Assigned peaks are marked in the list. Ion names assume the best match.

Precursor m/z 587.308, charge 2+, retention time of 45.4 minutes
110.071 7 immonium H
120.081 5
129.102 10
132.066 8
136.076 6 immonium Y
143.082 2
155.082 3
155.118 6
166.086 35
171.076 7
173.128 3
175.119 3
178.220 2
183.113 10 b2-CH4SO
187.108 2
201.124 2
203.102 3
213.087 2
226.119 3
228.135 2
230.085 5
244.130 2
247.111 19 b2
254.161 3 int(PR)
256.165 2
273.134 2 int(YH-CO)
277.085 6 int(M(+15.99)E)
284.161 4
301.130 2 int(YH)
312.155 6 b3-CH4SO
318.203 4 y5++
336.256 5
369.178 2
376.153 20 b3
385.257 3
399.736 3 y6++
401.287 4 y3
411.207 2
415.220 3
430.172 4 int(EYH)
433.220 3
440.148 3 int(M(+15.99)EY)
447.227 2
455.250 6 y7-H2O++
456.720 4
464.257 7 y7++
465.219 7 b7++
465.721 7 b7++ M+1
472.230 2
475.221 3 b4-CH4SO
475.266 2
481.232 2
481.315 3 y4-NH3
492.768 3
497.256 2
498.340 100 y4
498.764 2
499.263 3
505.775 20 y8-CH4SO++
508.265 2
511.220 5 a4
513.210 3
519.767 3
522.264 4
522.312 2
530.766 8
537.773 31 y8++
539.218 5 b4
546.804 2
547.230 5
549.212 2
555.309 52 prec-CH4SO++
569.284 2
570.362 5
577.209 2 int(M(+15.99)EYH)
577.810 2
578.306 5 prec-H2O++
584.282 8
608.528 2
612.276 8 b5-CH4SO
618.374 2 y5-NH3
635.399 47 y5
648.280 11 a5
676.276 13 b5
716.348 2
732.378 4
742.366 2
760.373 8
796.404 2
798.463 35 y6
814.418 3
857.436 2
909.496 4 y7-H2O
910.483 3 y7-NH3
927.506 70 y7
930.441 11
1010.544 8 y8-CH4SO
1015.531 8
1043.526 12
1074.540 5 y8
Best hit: VM(+15.99)EYHPRII (prob. 99%)
Modifications: oxidation on M2
Theoretical neutral mass: 1172.6012 Da
Explained intensity: 69%
Source protein: Cyclin-H (CCNH, P51946)
Protein positions: 96-104
Measured neutral mass: 1172.601 Da
Order taken from the database: none

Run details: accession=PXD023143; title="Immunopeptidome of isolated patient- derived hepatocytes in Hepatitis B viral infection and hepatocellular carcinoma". Sample organism: Homo sapiens. Prep note: protease digestion skipped. The peptide ions were fragmented by HCD; the mass spectrometer was Orbitrap Fusion Lumos.